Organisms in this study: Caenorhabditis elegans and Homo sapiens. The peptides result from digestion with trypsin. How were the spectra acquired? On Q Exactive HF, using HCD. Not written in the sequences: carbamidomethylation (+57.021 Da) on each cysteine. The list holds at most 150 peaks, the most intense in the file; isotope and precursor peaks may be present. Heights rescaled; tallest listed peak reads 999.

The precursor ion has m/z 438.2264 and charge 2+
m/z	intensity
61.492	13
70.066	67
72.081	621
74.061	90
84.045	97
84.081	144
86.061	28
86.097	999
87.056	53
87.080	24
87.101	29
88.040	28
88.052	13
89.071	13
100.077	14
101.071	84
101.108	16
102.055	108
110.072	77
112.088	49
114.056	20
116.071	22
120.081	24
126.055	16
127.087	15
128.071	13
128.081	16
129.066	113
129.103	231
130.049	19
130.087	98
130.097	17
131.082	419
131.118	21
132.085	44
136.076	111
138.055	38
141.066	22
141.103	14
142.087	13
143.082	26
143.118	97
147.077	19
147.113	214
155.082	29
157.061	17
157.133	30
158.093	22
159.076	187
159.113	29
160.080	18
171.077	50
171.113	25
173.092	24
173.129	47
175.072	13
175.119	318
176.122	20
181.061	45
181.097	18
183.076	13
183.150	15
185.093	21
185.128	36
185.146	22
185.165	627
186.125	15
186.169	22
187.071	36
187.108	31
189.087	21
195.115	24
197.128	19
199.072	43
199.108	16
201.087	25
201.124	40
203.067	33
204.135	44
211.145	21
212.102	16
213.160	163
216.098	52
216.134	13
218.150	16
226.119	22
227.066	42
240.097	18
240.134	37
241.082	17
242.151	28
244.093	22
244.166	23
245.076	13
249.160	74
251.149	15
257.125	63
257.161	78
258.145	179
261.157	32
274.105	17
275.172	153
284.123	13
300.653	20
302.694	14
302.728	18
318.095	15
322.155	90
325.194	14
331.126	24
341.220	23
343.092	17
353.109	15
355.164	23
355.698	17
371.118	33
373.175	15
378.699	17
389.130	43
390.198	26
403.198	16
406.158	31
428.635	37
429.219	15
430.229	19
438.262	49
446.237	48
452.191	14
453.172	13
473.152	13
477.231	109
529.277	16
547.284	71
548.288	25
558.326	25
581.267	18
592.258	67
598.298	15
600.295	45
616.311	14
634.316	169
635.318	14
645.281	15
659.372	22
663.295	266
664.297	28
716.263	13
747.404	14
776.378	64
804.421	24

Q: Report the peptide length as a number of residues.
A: It has 8 residues.

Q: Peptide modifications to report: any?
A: The answer is no.

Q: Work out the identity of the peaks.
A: 72.08 [Imm-V], 84.05 [Imm-Q-NH3], 84.08 [Imm-K-NH3], 86.10 [Imm-L/I], 87.10 [Imm-L/I M+1], 88.04 [Imm-D], 101.07 [Imm-Q], 101.11 [Imm-K], 129.10 [y1-H2O], 130.09 [y1-NH3], 147.11 [y1], 157.13 [internal-LA-CO], 159.08 [internal-AD-CO], 160.08 [internal-AD-CO M+1], 175.07 [internal-DS-CO], 185.13 [internal-LA], 185.17 [a2], 186.17 [a2 M+1], 187.07 [internal-AD], 203.07 [internal-DS], 213.16 [b2], 216.10 [internal-DQ-CO], 244.09 [internal-DQ], 257.16 [y2-H2O], 258.15 [y2-NH3], 274.11 [internal-ADS], 275.17 [y2], 318.10 [internal-DSD], 331.13 [internal-SDQ], 373.18 [y3-NH3], 389.13 [internal-ADSD], 390.20 [y3], 429.22 [precursor-H2O 2+], 477.23 [y4], 592.26 [y5], 645.28 [y6-H2O], 663.30 [y6], 664.30 [y6 M+1], 776.38 [y7]

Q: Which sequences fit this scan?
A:
* VLADSDQK 0.99

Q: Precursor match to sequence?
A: Calculated m/z 438.2271 implies an error of -1.6 ppm.

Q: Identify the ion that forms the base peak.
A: The identity of the m/z 86.097 peak is Imm-L/I: the immonium ion of leucine or isoleucine.